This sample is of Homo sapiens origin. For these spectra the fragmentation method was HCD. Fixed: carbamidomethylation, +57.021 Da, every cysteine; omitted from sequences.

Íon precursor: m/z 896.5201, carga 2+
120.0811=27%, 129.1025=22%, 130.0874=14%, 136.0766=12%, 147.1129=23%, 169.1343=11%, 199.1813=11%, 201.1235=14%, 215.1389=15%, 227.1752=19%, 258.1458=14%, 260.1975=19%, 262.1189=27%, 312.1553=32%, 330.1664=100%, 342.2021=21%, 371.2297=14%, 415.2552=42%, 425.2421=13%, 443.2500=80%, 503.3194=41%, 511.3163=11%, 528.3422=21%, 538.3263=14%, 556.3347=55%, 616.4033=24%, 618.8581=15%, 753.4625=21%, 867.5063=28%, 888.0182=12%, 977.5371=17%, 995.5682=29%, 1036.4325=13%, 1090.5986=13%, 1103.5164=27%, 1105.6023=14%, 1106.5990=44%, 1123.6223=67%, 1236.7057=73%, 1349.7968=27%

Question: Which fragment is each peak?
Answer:
y(1)	147.1129
y(2)	260.1975
y(5)	503.3194
y(6)	616.4033
y(7)	753.4625
y(8)	867.5063
y(9)	995.5682
y(10)	1123.6223
y(11)	1236.7057
y(11)^2+	618.8581
y(12)	1349.7968
b(2)	215.1389
b(3)	330.1664
b(4)	443.2500
b(5)	556.3347
y(1)-H2O	129.1025
y(1)-NH3	130.0874
y(10)-H2O	1105.6023
y(10)-NH3	1106.5990
b(3)-H2O	312.1553
b(4)-H2O	425.2421
b(5)-H2O	538.3263
a(4)	415.2552
a(5)	528.3422
int. LL-CO	199.1813
int. LL	227.1752
int. IGS	258.1458
int. DLL	342.2021

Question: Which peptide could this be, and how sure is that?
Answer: LTDLLIQQNHIGSVIK (confidence 99%)

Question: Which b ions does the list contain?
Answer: b2, b3, b4 and b5.

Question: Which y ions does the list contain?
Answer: y1, y2, y5, y6, y7, y8, y9, y10, y11 and y12.

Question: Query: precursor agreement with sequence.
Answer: Compared with the calculated m/z (896.5200), the error amounts to +0.1 ppm.